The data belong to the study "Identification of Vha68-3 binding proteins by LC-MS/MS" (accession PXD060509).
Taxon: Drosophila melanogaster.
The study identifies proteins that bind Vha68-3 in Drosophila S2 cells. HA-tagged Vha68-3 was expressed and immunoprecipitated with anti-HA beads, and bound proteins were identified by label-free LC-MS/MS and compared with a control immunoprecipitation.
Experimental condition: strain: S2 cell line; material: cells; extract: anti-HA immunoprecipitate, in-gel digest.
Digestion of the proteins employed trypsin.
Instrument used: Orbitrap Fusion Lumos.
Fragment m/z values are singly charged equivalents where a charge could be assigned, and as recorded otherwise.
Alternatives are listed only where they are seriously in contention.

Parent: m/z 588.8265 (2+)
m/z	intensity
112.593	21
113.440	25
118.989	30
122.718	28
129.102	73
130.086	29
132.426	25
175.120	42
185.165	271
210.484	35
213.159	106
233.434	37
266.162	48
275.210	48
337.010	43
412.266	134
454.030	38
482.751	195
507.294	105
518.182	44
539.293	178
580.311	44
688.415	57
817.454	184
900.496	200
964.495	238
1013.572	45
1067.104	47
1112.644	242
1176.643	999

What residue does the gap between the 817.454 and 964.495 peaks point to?
The match is methionine (M) with oxidation: gap 147.041, residue mass 147.035.

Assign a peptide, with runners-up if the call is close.
VLM[+15.9949]EYIHKK, near certain, 99%

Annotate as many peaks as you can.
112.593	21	n/a
113.440	25	n/a
118.989	30	n/a
122.718	28	n/a
129.102	73	y1-H2O
130.086	29	y1-NH3
132.426	25	n/a
175.120	42	n/a
185.165	271	a2
210.484	35	n/a
213.159	106	b2
233.434	37	n/a
266.162	48	HK internal
275.210	48	y2
337.010	43	n/a
412.266	134	y3
454.030	38	n/a
482.751	195	y7++
507.294	105	y8-CH4SO++
518.182	44	n/a
539.293	178	y8++
580.311	44	p-NH3++
688.415	57	y5
817.454	184	y6
900.496	200	y7-CH4SO
964.495	238	y7
1013.572	45	n/a
1067.104	47	n/a
1112.644	242	n/a
1176.643	999	p